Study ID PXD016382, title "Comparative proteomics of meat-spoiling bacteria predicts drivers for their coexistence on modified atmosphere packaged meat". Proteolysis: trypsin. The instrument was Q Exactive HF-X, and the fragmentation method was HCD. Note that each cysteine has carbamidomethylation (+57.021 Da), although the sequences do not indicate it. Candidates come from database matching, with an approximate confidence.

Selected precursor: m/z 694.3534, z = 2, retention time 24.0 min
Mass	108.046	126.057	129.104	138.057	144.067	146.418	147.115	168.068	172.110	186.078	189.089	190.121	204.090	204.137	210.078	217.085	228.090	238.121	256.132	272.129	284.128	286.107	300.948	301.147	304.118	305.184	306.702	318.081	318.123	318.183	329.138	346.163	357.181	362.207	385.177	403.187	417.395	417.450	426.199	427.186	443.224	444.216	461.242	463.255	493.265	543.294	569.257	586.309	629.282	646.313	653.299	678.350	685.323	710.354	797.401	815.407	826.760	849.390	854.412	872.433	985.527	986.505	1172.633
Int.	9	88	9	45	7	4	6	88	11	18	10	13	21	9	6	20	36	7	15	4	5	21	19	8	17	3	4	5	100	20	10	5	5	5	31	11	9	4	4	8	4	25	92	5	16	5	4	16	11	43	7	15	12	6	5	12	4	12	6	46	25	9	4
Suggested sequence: SESVIGHSQTGTGK 99%
Mods: none
Molecular formula: C56H94N18O23
Calculated monoisotopic mass: 1386.6739 Da
Mass error: +13.2 ppm
Intensity explained: 27%
Bonds covered: 11 of 13
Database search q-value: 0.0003
Protein match: DEAD-box ATP-dependent RNA helicase CshB (cshB, A0AAW9K4T5)
Position in protein: 40-53
Species: Carnobacterium maltaromaticum
Peak assignments: 147.115 y1; 204.137 y2; 305.184 y3; 362.207 y4; 463.255 y5; 678.350 y7; 815.407 y8; 872.433 y9; 985.527 y10; 493.265 y10^2+; 586.309 y12^2+; 217.085 b2; 304.118 b3; 403.187 b4; 710.354 b7; 129.104 y1-H2O; 797.401 y8-H2O; 854.412 y9-H2O; 286.107 b3-H2O; 385.177 b4-H2O; 189.089 a2